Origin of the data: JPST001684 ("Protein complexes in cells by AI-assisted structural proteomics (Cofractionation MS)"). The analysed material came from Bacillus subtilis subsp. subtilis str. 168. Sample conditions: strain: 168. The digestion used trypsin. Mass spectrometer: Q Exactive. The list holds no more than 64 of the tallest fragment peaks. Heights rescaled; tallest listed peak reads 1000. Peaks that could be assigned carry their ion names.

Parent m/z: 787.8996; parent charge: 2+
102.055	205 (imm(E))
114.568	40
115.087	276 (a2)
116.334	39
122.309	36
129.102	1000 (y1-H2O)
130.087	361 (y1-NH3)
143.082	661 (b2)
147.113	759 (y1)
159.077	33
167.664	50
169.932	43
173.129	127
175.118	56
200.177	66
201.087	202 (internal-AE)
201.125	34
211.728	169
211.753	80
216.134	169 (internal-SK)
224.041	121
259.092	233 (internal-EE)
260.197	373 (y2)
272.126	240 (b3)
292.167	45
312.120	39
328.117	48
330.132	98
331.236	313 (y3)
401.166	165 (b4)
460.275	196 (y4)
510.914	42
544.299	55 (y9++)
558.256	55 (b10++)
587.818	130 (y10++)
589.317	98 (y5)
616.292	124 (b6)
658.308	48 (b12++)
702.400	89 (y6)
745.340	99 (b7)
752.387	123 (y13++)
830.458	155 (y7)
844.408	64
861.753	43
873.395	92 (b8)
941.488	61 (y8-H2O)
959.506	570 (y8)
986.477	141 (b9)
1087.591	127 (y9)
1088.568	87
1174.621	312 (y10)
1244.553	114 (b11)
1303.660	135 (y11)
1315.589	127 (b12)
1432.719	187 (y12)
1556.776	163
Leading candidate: AAEESKEQIEEALK (0.99)
PTMs: none
Molecular formula: C66H111N17O27
Theoretical neutral mass: 1573.7835 Da
Precursor mass error: +0.7 ppm
Bond coverage: 13 of 13
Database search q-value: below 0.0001
Source protein: Cell division protein FtsZ (ftsZ, P17865)
Protein's organism: Bacillus subtilis
Neutral mass: 1573.785 Da
Residues the ladder does not order: none